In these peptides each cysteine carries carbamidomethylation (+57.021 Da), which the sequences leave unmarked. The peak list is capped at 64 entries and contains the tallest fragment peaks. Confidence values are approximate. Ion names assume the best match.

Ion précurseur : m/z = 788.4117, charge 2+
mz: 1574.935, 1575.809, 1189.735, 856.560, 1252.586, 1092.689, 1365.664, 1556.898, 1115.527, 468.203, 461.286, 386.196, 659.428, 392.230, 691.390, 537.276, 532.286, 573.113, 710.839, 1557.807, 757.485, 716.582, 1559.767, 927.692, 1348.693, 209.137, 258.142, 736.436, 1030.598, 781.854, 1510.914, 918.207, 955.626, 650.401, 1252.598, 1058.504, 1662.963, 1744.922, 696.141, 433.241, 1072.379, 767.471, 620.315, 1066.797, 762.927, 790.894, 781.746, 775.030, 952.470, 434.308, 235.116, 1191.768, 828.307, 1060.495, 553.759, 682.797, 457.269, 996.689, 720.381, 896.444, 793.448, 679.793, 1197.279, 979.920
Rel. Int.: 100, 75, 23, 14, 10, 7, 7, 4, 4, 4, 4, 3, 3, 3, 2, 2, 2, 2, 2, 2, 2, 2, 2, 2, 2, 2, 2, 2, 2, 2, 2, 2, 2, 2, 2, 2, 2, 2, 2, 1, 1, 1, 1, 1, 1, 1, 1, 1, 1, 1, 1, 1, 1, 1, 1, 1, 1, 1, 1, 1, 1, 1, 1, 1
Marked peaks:
537.276  y5
1058.504  y9
1115.527  y10 +G
1252.586  y11 +H
1365.664  y12 +L
461.286  b4
1575.809  parent
Proposed peptides:
1. PILHGLCTFGFSAR, probability 75%
2. something else, probability 25%
Precursor neutral mass: 1574.809 Da

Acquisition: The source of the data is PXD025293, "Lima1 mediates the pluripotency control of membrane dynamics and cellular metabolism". The sample derives from Mus musculus. Recorded for this sample: treatment: proximity-dependent biotinylation of Lima1 interactors; extract: anti-biotin antibody enrichment of biotinylated peptides. Enzyme: trypsin. Spectra were acquired on timsTOF Pro. Processing: isotope clusters collapsed and converted to charge 1; other peaks left as measured.